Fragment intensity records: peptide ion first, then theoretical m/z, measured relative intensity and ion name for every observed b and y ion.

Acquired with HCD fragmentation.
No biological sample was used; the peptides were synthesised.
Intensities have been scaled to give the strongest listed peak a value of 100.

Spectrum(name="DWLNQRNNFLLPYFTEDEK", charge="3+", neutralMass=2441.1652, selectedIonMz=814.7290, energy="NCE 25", mzs=[147.113, 276.155, 302.114, 391.182, 415.198, 514.732, 520.225, 521.247, 571.274, 594.781, 621.273, 651.323, 707.865, 768.341, 815.393, 893.444, 927.443, 931.404, 957.473, 1014.495, 1028.457, 1041.486, 1071.037, 1141.541, 1188.554, 1254.625, 1301.639, 1414.723], intensities=[2, 3, 12, 2, 3, 38, 2, 5, 9, 33, 5, 19, 7, 9, 10, 3, 1, 7, 1, 6, 100, 5, 7, 21, 8, 8, 13, 19], ann=["y1", "y2", "b2", "y3", "b3", "y8++", "y4", "b8++", "y9++", "b9++", "y5", "b10++", "b11++", "y6", "y13++", "y14++", "b7", "y7", "y15++", "y16++", "y8", "b8", "y17++", "y9", "b9", "y10", "b10", "b11"])

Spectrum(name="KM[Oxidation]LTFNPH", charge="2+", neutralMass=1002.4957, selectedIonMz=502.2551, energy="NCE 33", mzs=[156.077, 253.130, 276.138, 364.690, 367.172, 376.194, 389.222, 424.720, 438.208, 490.269, 514.241, 615.289, 637.338, 728.373, 751.381, 848.433, 875.408], intensities=[81, 100, 9, 1, 7, 1, 4, 1, 1, 4, 6, 11, 5, 13, 10, 2, 5], ann=["y1", "y2", "b2", "y6++", "y3", "b6++", "b3", "b7++", "y7++", "b4", "y4", "y5", "b5", "y6", "b6", "b7", "y7"])

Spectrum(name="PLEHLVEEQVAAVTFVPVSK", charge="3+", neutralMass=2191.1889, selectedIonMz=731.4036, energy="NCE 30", mzs=[147.113, 211.144, 234.145, 340.187, 409.724, 430.266, 474.245, 477.246, 538.275, 587.809, 590.330, 623.327, 658.846, 676.403, 689.398, 777.451, 818.441, 876.519, 947.556, 1018.593, 1075.542, 1174.610], intensities=[17, 87, 15, 5, 8, 100, 14, 7, 94, 55, 14, 30, 15, 23, 15, 61, 13, 26, 29, 27, 40, 11], ann=["y1", "b2", "y2", "b3", "b7++", "y4", "b8++", "b4", "b9++", "b10++", "b5", "b11++", "b12++", "y6", "b6", "y7", "b7", "y8", "y9", "y10", "b9", "b10"])

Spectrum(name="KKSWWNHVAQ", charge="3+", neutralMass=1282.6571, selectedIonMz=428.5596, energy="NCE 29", mzs=[129.102, 147.076, 159.095, 218.114, 257.197, 484.248, 530.309, 533.783, 568.284, 569.301, 967.490], intensities=[87, 100, 11, 15, 3, 76, 5, 33, 6, 51, 4], ann=["b2++", "y1", "immonium W", "y2", "b2", "b7++", "b4", "b8++", "y5", "b9++", "b7"])

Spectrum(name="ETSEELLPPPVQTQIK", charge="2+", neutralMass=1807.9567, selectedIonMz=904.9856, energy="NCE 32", mzs=[147.113, 231.098, 260.197, 318.130, 388.255, 447.172, 455.771, 489.303, 504.298, 576.215, 617.362, 689.299, 716.430, 802.383, 813.483, 910.536, 1007.588, 1120.672, 1233.757, 1362.799], intensities=[1, 2, 1, 2, 1, 5, 1, 2, 3, 6, 3, 7, 1, 2, 8, 18, 100, 7, 1, 1], ann=["y1", "b2", "y2", "b3", "y3", "b4", "y8++", "y4", "y9++", "b5", "y5", "b6", "y6", "b7", "y7", "y8", "y9", "y10", "y11", "y12"])

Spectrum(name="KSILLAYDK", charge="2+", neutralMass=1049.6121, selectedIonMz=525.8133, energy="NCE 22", mzs=[147.113, 216.134, 262.140, 329.218, 425.203, 442.302, 496.240, 555.386, 609.324, 626.424, 722.408, 789.487, 835.492, 904.514, 922.524], intensities=[15, 7, 7, 6, 8, 7, 16, 8, 14, 7, 21, 4, 23, 23, 100], ann=["y1", "b2", "y2", "b3", "y3", "b4", "y4", "b5", "y5", "b6", "y6", "b7", "y7", "b8", "y8"])

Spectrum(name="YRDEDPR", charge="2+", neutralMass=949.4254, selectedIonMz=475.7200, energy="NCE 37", mzs=[175.119, 272.172, 320.172, 564.241, 679.268], intensities=[46, 100, 8, 7, 46], ann=["y1", "y2", "b2", "b4", "b5"])

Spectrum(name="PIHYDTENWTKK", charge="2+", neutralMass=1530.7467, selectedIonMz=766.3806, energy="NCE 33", mzs=[147.113, 211.144, 275.208, 348.203, 376.255, 453.738, 485.717, 511.266, 562.335, 578.757, 592.783, 626.293, 661.312, 676.378, 717.854, 727.341, 805.420, 856.384, 906.468, 970.427, 1021.495, 1156.506, 1184.558, 1257.553, 1321.617, 1385.648, 1434.701], intensities=[8, 3, 15, 27, 9, 1, 1, 5, 6, 2, 3, 7, 100, 8, 8, 2, 2, 4, 14, 10, 31, 6, 54, 5, 17, 1, 1], ann=["y1", "b2", "y2", "b3", "y3", "y7++", "b8++", "b4", "y4", "b9++", "y9++", "b5", "y10++", "y5", "y11++", "b6", "y6", "b7", "y7", "b8", "y8", "b9", "y9", "b10", "y10", "b11", "y11"])

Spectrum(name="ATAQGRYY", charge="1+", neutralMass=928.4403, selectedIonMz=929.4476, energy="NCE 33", mzs=[173.092, 345.145, 372.188, 429.209, 501.246, 558.267, 585.310, 686.326, 748.374, 757.363], intensities=[22, 24, 26, 9, 9, 13, 100, 16, 31, 12], ann=["b2", "y2", "b4", "b5", "y3", "y4", "b6", "y5", "b7", "y6"])

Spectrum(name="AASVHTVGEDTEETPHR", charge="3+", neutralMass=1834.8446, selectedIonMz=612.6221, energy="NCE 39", mzs=[143.081, 175.119, 205.119, 230.114, 255.643, 312.178, 409.231, 466.241, 510.278, 534.751, 567.289, 639.321, 666.357, 723.378, 768.363, 852.421, 869.411, 967.448, 984.438, 1068.496, 1170.502, 1197.538, 1269.571, 1370.618], intensities=[24, 81, 19, 14, 3, 25, 100, 39, 63, 3, 23, 78, 13, 9, 42, 12, 22, 21, 10, 6, 13, 2, 9, 7], ann=["b2", "y1", "y3++", "b3", "y4++", "y2", "y3", "b5", "y4", "b11++", "b6", "y5", "b7", "b8", "y6", "b9", "y7", "b10", "y8", "b11", "y10", "b12", "y11", "y12"])

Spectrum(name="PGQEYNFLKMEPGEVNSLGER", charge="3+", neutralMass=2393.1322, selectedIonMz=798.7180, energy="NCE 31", mzs=[155.081, 175.119, 283.140, 361.183, 412.183, 474.267, 529.267, 561.299, 575.246, 604.792, 669.313, 675.342, 689.289, 723.356, 774.410, 836.357, 903.453, 910.454, 949.441, 960.474, 991.986, 1056.507, 1057.527, 1077.536, 1149.047, 1186.570, 1317.610, 1337.620, 1445.705], intensities=[10, 9, 17, 6, 19, 5, 41, 8, 6, 6, 10, 23, 9, 10, 19, 10, 10, 11, 13, 17, 7, 7, 100, 8, 13, 13, 15, 11, 6], ann=["b2", "y1", "b3", "y3", "b4", "y4", "y10++", "y5", "b5", "b10++", "b11++", "y6", "b6", "y13++", "y7", "b7", "y8", "y16++", "b8", "y9", "y17++", "y18++", "y10", "b9", "y20++", "y11", "y12", "b11", "y13"])

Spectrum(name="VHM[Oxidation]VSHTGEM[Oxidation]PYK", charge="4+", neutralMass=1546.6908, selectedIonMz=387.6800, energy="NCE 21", mzs=[147.113, 204.118, 237.135, 277.636, 285.639, 310.176, 332.152, 354.168, 381.164, 384.170, 404.692, 407.229, 421.192, 433.203, 483.238, 483.548, 489.721, 497.724, 571.242], intensities=[8, 9, 10, 2, 1, 12, 4, 2, 6, 1, 2, 56, 1, 6, 1, 1, 3, 100, 6], ann=["y1", "y3++", "b2", "y4++", "b5++", "y2", "b9+++", "b6++", "b10+++", "b3", "b7++", "y3", "y7++", "b8++", "b4", "y12+++", "y8++", "b9++", "b10++"])

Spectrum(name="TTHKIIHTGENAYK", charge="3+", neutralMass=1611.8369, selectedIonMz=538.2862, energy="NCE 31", mzs=[147.113, 203.103, 310.176, 340.162, 416.245, 460.217, 495.256, 616.823, 637.349, 652.341, 681.320, 705.878, 733.873, 782.368, 919.427], intensities=[100, 35, 18, 29, 28, 31, 24, 40, 46, 54, 41, 89, 24, 68, 24], ann=["y1", "b2", "y2", "b3", "b7++", "y8++", "y4", "b11++", "y11++", "b12++", "y6", "y12++", "b13++", "y7", "y8"])

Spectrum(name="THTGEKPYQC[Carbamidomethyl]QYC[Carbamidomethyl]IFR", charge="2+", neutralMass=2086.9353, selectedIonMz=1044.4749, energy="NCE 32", mzs=[175.119, 239.114, 322.187, 340.162, 397.183, 435.271, 526.226, 595.302, 654.321, 717.818, 758.365, 781.866, 874.898, 886.424, 925.422, 993.951, 1046.455, 1174.513, 1337.577, 1434.629, 1562.724, 1748.788, 1849.836], intensities=[9, 74, 5, 27, 6, 3, 26, 6, 28, 4, 5, 8, 5, 4, 28, 5, 8, 8, 6, 100, 13, 10, 8], ann=["y1", "b2", "y2", "b3", "b4", "y3", "b5", "y4", "b6", "y10++", "y5", "y11++", "y13++", "y6", "y14++", "y15++", "y7", "y8", "y9", "y10", "y11", "y13", "y14"])